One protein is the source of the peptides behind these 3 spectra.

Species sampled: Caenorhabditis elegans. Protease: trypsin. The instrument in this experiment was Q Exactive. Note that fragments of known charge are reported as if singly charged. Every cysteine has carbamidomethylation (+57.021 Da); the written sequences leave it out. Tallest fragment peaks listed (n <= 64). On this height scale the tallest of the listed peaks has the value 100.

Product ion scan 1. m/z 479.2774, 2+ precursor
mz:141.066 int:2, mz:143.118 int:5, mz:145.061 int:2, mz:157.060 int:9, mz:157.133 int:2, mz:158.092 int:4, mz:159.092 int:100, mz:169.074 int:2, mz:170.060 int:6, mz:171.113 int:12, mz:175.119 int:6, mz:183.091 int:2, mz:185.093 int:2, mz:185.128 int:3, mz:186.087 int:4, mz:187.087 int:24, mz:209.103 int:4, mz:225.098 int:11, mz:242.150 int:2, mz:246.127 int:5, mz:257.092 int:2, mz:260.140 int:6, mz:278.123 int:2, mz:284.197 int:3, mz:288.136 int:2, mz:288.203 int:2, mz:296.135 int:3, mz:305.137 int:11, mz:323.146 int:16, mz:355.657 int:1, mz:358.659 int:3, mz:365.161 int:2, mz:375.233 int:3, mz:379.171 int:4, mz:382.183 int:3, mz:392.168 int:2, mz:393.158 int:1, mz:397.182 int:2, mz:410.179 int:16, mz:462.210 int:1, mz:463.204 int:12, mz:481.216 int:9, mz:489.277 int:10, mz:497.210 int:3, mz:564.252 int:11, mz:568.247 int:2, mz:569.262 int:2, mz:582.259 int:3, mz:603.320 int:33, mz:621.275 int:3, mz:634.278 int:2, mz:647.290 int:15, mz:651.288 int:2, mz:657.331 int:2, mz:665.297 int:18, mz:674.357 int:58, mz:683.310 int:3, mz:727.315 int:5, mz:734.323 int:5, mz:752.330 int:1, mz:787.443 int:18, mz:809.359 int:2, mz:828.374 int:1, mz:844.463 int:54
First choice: LGLANNSIR (prob. 99%)
Explained peaks: 175.12: y1 +R; 288.20: y2 +I; 375.23: y3 +S; 489.28: y4 +N; 603.32: y5 +N; 674.36: y6 +A; 787.44: y7 +L; 844.46: y8 +G; 171.11: b2 +LG; 284.20: b3 +L; 158.09: y1-NH3; 657.33: y6-NH3; 143.12: a2; 242.15: int. GLA

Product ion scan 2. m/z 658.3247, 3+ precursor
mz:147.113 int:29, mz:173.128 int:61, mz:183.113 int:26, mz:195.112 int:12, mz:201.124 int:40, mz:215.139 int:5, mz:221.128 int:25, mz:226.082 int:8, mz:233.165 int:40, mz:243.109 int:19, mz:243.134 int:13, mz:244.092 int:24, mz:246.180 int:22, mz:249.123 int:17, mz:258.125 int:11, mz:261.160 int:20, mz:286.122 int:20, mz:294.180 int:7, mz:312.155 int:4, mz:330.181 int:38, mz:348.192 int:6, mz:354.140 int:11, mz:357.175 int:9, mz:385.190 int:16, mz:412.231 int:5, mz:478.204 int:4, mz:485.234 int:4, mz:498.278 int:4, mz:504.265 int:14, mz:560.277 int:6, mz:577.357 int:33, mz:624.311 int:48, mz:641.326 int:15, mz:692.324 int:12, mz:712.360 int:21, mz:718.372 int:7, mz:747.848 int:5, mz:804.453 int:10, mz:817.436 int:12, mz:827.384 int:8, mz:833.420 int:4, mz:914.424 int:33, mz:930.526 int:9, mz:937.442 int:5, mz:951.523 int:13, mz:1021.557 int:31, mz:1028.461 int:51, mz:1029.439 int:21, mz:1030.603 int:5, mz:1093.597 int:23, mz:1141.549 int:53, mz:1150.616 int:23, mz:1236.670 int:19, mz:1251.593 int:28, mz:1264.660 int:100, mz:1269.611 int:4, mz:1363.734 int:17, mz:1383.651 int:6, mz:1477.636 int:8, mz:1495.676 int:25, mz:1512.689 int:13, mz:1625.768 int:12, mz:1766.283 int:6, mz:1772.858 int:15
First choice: VTFLENQLNSDAHEEVK (prob. 99%)
Explained peaks: 147.11: y1 +K; 246.18: y2 +V; 504.27: y4 +EE; 641.33: y5 +H; 712.36: y6 +A; 827.38: y7 +D; 914.42: y8 +S; 1028.46: y9 +N; 1141.55: y10 +L; 1269.61: y11 +Q; 1383.65: y12 +N; 692.32: y12^2+; 1512.69: y13 +E; 1625.77: y14 +L; 1772.86: y15 +F; 937.44: y16^2+ +T; 201.12: b2 +VT; 348.19: b3 +F; 1251.59: y11-H2O; 1495.68: y13-NH3; 747.85: y13-H2O^2+; 183.11: b2-H2O; 330.18: b3-H2O; 173.13: a2; 215.14: int. LE-CO; 221.13: int. TF-CO; 226.08: int. EN-H2O; 233.17: int. FL-CO; 243.11: int. NQ; 243.13: int. LE; 244.09: int. EN; 249.12: int. TF; 261.16: int. FL; 357.18: int. LEN; 485.23: int. LENQ

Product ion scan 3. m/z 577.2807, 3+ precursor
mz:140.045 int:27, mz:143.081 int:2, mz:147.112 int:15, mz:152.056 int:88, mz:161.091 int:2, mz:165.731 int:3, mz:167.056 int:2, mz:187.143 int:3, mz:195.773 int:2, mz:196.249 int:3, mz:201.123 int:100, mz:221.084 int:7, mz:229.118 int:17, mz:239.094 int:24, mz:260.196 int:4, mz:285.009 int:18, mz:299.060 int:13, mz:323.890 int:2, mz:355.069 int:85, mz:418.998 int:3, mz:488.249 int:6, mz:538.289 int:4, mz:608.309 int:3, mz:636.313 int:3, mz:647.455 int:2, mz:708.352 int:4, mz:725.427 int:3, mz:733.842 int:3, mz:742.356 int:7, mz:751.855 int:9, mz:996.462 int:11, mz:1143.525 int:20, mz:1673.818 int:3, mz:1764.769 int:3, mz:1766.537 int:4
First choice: DLETKFSENQDYLK (prob. 99%)
Explained peaks: 147.11: y1 +K; 260.20: y2 +L; 538.29: y4 +DY; 996.46: y8; 1143.53: y9 +F; 636.31: y10^2+ +K; 229.12: b2 +DL; 742.36: y12-H2O^2+; 201.12: a2

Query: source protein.
AMPK1_CBM domain-containing protein (CELE_F46H5.7, H2L049).

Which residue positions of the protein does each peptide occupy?
DLETKFSENQDYLK (262-275), VTFLENQLNSDAHEEVK (281-297), LGLANNSIR (308-316).

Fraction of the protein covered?
Coverage by residue: 40 of 578 (7%).